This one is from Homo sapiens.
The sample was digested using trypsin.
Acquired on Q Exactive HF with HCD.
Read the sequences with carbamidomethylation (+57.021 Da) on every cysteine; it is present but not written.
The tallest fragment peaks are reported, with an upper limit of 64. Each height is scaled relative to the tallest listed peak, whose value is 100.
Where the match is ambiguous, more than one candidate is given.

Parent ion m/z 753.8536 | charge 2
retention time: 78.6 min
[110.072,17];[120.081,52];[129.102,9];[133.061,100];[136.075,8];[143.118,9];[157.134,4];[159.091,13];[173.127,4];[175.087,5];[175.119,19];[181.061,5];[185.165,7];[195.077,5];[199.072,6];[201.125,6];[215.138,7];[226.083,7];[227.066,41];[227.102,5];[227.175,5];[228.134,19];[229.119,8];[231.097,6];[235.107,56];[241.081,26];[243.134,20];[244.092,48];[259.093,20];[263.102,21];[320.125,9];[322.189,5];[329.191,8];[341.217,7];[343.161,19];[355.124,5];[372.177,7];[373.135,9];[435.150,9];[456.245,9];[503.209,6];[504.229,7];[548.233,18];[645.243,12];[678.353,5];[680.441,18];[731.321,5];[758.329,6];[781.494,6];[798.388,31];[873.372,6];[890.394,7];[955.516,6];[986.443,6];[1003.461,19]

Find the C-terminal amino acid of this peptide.
Asparagine, written N.

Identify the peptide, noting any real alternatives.
1) DFGDLDLNLIEEN (very strong)

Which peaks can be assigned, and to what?
120.081 immonium F | 133.061 y1 | 201.125 int DL-CO | 215.138 int IE-CO | 227.175 int LI | 228.134 int LN | 229.119 int DL | 231.097 int EE-CO | 235.107 a2 | 241.081 int EE-H2O | 243.134 int IE | 244.092 y2-H2O | 259.093 int EE | 263.102 b2 | 320.125 b3 | 341.217 int LNL | 343.161 int DLN | 372.177 int IEE | 373.135 y3-H2O | 435.150 b4 | 456.245 int LDLN | 504.229 y4 | 548.233 b5 | 645.243 b6-H2O | 758.329 b7-H2O | 873.372 b8-NH3 | 890.394 b8 | 986.443 b9-NH3 | 1003.461 b9

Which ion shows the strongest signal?
At m/z 133.061: y1, corresponding to the last residue (N), charge 1+.

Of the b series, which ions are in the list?
b2, b3, b4, b5, b8 and b9.